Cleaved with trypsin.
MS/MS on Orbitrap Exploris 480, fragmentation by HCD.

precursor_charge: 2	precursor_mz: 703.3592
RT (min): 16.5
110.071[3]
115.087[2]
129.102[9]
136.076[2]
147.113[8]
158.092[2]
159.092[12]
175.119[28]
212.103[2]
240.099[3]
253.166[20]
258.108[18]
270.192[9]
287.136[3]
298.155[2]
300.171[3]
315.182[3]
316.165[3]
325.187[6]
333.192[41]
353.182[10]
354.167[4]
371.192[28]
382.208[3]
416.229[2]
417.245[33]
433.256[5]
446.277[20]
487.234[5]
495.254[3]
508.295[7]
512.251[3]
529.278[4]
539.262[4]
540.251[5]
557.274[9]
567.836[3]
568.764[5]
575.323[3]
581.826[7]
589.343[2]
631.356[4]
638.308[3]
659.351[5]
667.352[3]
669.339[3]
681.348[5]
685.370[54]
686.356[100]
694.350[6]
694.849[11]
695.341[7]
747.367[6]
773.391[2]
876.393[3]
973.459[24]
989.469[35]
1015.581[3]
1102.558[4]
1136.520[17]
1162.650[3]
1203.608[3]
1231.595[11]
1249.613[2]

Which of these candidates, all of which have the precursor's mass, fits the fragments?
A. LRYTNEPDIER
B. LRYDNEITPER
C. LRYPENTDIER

LRYPENTDIER, choice C.

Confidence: 99%
Peaks accounted for: y1 175.119; y3 417.245; y6 747.367; y8 973.459; y8^2+ 487.234; y9 1136.520; y9^2+ 568.764; b2 270.192; b3 433.256; b5 659.351; b6 773.391; b8 989.469; b9 1102.558; b10 1231.595; y1-NH3 158.092; y2-NH3 287.136; y10-NH3^2+ 638.308; b2-NH3 253.166; b3-NH3 416.229; a5 631.356; parent-H2O^2+ 694.350; parent-NH3^2+ 694.849; imm Y 136.076